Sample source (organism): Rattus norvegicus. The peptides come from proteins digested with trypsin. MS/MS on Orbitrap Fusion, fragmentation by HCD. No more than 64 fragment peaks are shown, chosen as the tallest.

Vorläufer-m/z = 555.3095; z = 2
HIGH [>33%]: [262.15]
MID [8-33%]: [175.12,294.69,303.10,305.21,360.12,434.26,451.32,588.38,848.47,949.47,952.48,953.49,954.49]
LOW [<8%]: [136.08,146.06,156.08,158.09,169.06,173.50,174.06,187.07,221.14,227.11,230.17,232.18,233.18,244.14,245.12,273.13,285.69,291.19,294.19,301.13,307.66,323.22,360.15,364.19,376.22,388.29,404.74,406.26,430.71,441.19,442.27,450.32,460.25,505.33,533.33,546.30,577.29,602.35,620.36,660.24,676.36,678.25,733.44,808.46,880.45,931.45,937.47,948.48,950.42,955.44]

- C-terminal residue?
  Arginine, R.

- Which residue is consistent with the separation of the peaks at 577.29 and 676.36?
  Taking the difference yields 99.07, in agreement with valine (V), residue mass 99.07.

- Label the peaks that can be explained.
  y(1) +R 175.12
y(2) +S 262.15
y(5) +SLD 577.29
y(6) +V 676.36
b(1) +[TMTpro]-E 434.26
b(2) +V 533.33
b(3) +S 620.36
b(4) +L 733.44
b(5) +D 848.47
y(1)-NH3 158.09
y(2)-H2O 244.14
y(2)-NH3 245.12
y(3)-NH3 360.15
b(3)-H2O 602.35
a(1) 406.26
a(2) 505.33
parent-H2O++ 546.30
tag ion 305.21

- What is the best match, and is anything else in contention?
  - [TMTpro]-EVSLDSR, 99%

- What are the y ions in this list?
  y1, y2, y5 and y6.

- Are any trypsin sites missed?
  No site was missed.